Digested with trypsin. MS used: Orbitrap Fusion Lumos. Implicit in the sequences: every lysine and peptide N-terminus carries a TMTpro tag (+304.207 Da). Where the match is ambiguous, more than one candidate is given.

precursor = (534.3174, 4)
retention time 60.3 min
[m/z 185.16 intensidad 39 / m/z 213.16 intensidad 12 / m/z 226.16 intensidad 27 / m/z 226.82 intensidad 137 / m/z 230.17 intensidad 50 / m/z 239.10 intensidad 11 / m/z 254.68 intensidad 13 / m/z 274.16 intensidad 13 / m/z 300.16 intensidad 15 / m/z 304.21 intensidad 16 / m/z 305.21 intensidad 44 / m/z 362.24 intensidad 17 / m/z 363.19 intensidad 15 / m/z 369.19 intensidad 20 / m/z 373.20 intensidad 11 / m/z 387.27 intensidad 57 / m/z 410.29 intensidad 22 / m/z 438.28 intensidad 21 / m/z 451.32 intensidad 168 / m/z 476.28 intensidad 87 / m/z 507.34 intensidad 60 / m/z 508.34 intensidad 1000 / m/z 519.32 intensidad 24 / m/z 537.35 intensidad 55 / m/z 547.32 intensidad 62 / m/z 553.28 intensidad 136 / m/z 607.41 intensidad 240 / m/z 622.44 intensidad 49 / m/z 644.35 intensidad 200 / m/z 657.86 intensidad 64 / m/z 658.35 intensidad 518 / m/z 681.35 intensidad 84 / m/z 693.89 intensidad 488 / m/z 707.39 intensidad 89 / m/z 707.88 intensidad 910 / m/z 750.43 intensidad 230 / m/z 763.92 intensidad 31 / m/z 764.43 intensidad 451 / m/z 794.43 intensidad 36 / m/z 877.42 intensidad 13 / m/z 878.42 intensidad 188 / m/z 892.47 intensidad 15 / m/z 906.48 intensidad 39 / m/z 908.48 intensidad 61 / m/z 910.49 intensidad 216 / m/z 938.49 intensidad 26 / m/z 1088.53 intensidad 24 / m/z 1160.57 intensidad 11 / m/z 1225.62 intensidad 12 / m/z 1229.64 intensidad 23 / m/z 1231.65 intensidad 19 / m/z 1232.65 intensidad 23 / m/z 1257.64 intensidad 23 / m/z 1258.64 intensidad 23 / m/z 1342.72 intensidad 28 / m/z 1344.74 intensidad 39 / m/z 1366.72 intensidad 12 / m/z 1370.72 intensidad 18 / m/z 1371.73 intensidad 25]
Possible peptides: {"GNASEDARPIVLVGK": 0.99}
Modifications: only the fixed ones | Chemical formula: C81[13C]14H162N22[15N]4O28 | Monoisotopic mass: 2133.2403 Da | Error: +0.1 ppm | Matched intensity: 63% | Cleavages seen: 10 of 14 | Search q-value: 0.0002 | Measured neutral mass: 2133.240 Da
Peak annotations: {"y1": 451.32, "y1++": 226.16, "y2": 508.34, "y2++": 254.68, "y3": 607.41, "y3++": 304.21, "y5++": 410.29, "b1": 362.24, "b2": 476.28, "b3": 547.32, "b6": 878.42, "b8++": 553.28, "b10++": 658.35, "b11++": 707.88, "b12++": 764.43, "b8-NH3": 1088.53, "a3": 519.32, "IV-CO internal": 185.16, "IV internal": 213.16, "ARPI internal": 438.28, "tag ion": 305.21}